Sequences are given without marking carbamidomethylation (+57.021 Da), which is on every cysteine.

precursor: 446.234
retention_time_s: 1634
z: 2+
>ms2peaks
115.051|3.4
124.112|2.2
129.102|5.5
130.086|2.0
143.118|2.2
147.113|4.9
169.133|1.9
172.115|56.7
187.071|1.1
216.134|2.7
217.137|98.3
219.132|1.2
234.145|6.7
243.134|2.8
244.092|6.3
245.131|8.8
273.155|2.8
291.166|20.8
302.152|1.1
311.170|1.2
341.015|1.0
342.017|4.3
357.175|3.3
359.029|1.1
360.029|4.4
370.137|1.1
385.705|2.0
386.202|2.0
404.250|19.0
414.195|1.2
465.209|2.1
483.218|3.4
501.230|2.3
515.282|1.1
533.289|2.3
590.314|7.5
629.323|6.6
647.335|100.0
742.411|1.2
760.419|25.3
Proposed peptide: MLGGELGSK
P(correct): 0.99
Mods: none
Elemental formula: C37H66N10O13S
Theoretical neutral mass: 890.4532 Da
Share of listed intensity explained: 79%
Source protein: Fumarate hydratase, mitochondrial (FH, P07954)
Position in protein: 164-172
Residues the ladder does not order: none
Peak identities:
  115.05 internal GG
  129.10 y1-H2O
  130.09 y1-NH3
  147.11 y1
  187.07 internal GE
  216.13 y2-H2O
  217.14 a2
  234.15 y2
  243.13 internal EL
  244.09 internal GGE
  245.13 b2
  273.16 y3-H2O
  291.17 y3
  302.15 b3
  357.18 internal LGGE
  404.25 y4
  515.28 y5-H2O
  533.29 y5
  590.31 y6
  629.32 y7-H2O
  647.34 y7
  742.41 y8-H2O
  760.42 y8

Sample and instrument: The specimen is from Homo sapiens. Fragmented by HCD.